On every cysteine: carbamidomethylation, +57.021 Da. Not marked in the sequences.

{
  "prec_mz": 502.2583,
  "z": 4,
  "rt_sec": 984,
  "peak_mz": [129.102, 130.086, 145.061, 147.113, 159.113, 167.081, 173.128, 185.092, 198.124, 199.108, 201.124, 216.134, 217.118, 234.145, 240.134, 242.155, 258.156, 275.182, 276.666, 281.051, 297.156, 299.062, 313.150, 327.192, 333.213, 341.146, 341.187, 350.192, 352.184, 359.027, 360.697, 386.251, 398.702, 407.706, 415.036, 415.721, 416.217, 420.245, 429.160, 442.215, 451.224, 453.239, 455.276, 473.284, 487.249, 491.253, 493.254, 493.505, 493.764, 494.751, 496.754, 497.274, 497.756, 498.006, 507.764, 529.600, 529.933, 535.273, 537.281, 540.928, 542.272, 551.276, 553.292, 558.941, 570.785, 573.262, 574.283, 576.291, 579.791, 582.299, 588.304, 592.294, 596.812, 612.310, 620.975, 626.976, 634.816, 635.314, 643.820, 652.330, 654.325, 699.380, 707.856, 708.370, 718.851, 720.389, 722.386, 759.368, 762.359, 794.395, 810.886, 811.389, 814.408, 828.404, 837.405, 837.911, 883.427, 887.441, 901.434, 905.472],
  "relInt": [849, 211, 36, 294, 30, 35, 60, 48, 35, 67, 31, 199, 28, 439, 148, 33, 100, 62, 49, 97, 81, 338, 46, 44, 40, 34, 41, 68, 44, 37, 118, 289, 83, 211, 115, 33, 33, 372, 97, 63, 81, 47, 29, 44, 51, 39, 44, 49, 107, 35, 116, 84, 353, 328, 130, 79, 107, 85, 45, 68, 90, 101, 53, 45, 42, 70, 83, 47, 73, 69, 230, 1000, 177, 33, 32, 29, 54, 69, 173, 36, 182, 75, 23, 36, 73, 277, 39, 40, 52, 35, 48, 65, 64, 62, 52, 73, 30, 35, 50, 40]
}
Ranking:
* RTKPSEDSLSGQKGDSVSK: very strong
Formula: C81H140N26O33
Precursor mass error: -1.8 ppm
Bond coverage: 17 of 18
Order not fixed by the main ion series: R1-T2
Fragment assignments:
mz,ion
592.294,y6
129.102,y1-H2O
234.145,y2
420.245,y4
497.756,p-H2O^4+
498.006,p-NH3^4+
147.113,y1
386.251,b3
720.389,y7
588.304,y12-NH3^2+
130.086,y1-NH3
407.706,b7^2+
216.134,y2-H2O
654.325,y13^2+
596.812,y12^2+
643.820,b12^2+
507.764,b9^2+
360.697,y7^2+
496.754,y10^2+
529.933,b15^3+ 13C
551.276,b10^2+
258.156,b2
429.160,PSED internal
542.272,b10-H2O^2+
535.273,y5
398.702,b7-H2O^2+
574.283,y6-H2O
451.224,b8^2+
529.600,b15^3+
699.380,b6
718.851,y14^2+
579.791,b11^2+
837.911,b16^2+ 13C
635.314,b12-H2O^2+ 13C
350.192,b6^2+
540.928,y16^3+
811.389,y16^2+ 13C
814.408,b7
442.215,b8-H2O^2+
828.404,b16-H2O^2+
173.128,SL-CO internal
634.816,b12-H2O^2+
553.292,y11^2+
837.405,b16^2+
762.359,y15^2+
901.434,b8
276.666,b5-H2O^2+
810.886,y16^2+
185.092,PS internal
453.239,y9^2+
352.184,y7-NH3^2+
570.785,b11-H2O^2+
341.187,b6-H2O^2+
333.213,y3
905.472,y9
491.253,b14^3+
145.061,SG internal
167.081,PS-H2O internal
416.217,y8-NH3^2+
415.721,y8-H2O^2+
242.155,b4^2+
201.124,SL internal
883.427,b8-H2O
217.118,y2-NH3

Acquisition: Origin (species): Homo sapiens. These are HCD spectra.